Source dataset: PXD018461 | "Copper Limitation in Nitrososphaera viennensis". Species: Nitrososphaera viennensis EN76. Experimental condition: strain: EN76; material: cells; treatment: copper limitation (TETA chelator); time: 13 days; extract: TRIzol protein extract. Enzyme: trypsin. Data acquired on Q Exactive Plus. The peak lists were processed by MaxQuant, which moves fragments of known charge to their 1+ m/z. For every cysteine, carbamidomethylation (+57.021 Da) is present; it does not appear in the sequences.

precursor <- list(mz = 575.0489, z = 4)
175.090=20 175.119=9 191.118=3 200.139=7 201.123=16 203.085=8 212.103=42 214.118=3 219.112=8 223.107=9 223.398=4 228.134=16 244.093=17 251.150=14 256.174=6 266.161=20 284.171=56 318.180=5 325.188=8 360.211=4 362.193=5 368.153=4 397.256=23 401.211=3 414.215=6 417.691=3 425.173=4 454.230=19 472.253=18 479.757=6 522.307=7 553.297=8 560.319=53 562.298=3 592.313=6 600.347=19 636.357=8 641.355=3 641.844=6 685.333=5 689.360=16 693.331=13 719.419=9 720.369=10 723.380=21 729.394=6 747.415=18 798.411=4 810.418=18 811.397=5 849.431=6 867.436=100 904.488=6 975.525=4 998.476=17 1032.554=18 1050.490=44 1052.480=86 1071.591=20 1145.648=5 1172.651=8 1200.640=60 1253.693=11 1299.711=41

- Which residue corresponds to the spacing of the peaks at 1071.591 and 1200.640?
  Observed difference: 129.049. Matching residue: glutamate (E). Residue mass: 129.043.

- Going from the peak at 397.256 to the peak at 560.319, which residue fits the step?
  Difference 163.063, in line with tyrosine (Y) (residue mass 163.063).

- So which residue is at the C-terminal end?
  K, lysine.

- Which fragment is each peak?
  284.171  y2 +HK
397.256  y3 +L
560.319  y4 +Y
723.380  y5 +Y
362.193  y5++
810.418  y6 +S
867.436  y7 +G
998.476  y8 +M
849.431  y14++
256.174  b2 +RV
472.253  b4 +SE
600.347  b5 +K
747.415  b6 +F
479.757  b8++ +PN
1071.591  b9 +L
1200.640  b10 +E
1299.711  b11 +V
266.161  y2-H2O
729.394  b6-H2O
592.313  b10-NH3++
641.355  b11-H2O++
641.844  b11-NH3++
719.419  a6
200.139  int(NL-CO)
212.103  int(PN)
228.134  int(NL)
251.150  int(LH)
325.188  int(PNL)
414.215  int(YLH)
454.230  int(PNLE)
553.297  int(PNLEV)

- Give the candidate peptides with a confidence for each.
  RVSEKFPNLEVMGSYYLHK
Probability correct: 99%

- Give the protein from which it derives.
  50S ribosomal protein L15e (rpl15e, A0A060HL07), residues 100 to 118.

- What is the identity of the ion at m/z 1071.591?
  m/z 1071.591 is labelled b9, which refers to the first 9 residues (RVSEKFPNL), charge 1+.

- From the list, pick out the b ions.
  b2, b4, b5, b6, b8, b9, b10 and b11.

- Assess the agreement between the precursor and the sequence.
  The m/z should be 575.0491 in theory, so the error is -0.4 ppm.